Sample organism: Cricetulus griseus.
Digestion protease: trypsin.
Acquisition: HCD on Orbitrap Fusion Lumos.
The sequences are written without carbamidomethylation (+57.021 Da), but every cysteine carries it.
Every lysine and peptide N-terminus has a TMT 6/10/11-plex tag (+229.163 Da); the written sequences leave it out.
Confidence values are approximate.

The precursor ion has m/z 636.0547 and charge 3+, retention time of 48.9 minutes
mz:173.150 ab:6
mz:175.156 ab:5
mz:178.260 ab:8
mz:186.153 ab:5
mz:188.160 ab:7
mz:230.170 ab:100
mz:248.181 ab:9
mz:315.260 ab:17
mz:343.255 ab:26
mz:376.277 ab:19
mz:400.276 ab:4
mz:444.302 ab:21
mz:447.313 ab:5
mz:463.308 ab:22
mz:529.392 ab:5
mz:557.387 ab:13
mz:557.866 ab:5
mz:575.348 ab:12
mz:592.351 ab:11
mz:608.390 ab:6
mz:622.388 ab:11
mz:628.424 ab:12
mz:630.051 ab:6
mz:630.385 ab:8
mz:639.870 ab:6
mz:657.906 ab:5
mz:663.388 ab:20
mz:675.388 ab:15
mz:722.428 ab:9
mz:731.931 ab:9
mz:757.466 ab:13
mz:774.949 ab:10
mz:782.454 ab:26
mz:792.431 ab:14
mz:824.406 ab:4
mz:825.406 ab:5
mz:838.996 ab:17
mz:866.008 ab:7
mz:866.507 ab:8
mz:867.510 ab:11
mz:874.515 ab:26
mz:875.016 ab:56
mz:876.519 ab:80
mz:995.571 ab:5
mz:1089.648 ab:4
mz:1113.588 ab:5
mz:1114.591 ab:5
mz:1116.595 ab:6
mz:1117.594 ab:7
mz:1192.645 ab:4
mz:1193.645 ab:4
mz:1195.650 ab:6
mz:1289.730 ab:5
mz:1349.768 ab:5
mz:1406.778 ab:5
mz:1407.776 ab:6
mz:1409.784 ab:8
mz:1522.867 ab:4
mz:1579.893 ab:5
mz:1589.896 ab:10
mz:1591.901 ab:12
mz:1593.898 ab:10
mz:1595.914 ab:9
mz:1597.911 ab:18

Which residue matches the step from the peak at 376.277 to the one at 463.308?
The observed gap, 87.031, agrees with the residue mass of serine (S), 87.032.

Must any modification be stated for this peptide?
No modifications to list.

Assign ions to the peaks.
376.277,y1 +K
463.308,y2 +S
592.351,y3 +E
663.388,y4 +A
792.431,y5 +E
575.348,y6²⁺ +K
639.870,y7²⁺ +E
1349.768,y8 +A
675.388,y8²⁺
731.931,y9²⁺ +I
782.454,y10²⁺ +T
343.255,b1 +L
444.302,b2 +T
557.387,b3 +I
628.424,b4 +A
757.466,b5 +E
557.866,b6²⁺ +K
622.388,b7²⁺ +E
657.906,b8²⁺ +A
722.428,b9²⁺ +E
315.260,a1
529.392,a3
630.051,p-H2O³⁺
630.385,p-NH3³⁺
230.170,whole tag

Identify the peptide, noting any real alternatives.
LTIAEKEAESK
Assignment confidence: very strong, 99%

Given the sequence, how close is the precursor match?
Since the calculated m/z is 636.0537, the error works out to +1.6 ppm.

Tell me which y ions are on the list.
y1, y2, y3, y4, y5, y6, y7, y8, y9 and y10.

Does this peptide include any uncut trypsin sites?
Cleavage did not occur after K6; the total is 1.

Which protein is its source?
Bifunctional glutamate/proline--tRNA ligase (EPRS1, Q7SIA2), residues 1389 to 1399 (not unique: other genes encoding it, 1).